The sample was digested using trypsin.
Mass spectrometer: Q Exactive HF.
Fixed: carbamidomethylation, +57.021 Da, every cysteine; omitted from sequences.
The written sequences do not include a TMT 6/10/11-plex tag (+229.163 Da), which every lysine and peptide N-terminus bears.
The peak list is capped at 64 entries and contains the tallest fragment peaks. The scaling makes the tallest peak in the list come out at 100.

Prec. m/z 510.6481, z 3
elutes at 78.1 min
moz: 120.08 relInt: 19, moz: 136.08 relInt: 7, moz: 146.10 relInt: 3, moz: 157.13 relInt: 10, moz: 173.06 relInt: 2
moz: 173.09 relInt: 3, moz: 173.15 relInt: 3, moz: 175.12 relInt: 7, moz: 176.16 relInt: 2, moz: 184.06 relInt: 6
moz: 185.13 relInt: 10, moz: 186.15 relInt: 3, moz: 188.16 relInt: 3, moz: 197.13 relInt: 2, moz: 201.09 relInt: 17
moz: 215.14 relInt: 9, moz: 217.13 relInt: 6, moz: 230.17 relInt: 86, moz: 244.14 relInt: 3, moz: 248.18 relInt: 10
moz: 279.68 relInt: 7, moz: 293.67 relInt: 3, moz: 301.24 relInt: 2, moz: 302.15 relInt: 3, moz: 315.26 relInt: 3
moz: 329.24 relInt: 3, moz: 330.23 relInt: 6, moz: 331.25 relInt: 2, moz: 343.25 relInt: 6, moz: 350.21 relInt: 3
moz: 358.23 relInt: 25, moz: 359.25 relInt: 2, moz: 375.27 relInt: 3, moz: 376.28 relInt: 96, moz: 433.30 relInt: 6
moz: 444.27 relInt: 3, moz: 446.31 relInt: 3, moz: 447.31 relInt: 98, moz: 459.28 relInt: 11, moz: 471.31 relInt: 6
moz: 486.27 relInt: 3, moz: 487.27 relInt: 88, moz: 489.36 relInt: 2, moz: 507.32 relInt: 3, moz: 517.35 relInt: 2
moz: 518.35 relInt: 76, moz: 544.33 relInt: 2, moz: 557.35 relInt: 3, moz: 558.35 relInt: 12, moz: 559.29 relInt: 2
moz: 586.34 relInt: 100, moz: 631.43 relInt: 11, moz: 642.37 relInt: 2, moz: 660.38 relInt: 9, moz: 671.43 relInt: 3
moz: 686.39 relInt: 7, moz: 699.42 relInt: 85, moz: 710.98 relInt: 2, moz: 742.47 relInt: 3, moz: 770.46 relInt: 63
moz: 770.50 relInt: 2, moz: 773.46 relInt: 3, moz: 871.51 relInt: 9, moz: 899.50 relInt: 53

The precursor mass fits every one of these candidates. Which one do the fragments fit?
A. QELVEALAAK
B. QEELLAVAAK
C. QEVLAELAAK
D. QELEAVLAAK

Choice C, QEVLAELAAK. Counting the matched b and y ions gives 8 for A, 5 for B, 10 for C and 7 for D.

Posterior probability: 99%
Marked peaks: 157.13 [internal-LA-CO], 173.09 [internal-AE-CO], 185.13 [internal-LA], 201.09 [internal-AE], 230.17 [intact tag], 330.23 [a(1)], 358.23 [b(1)], 359.25 [y(1)-NH3], 376.28 [y(1)], 447.31 [y(2)], 459.28 [a(2)], 487.27 [b(2)], 518.35 [y(3)], 558.35 [a(3)], 586.34 [b(3)], 631.43 [y(4)], 671.43 [a(4)], 699.42 [b(4)], 742.47 [y(5)-H2O], 770.46 [b(5)], 871.51 [a(6)], 899.50 [b(6)]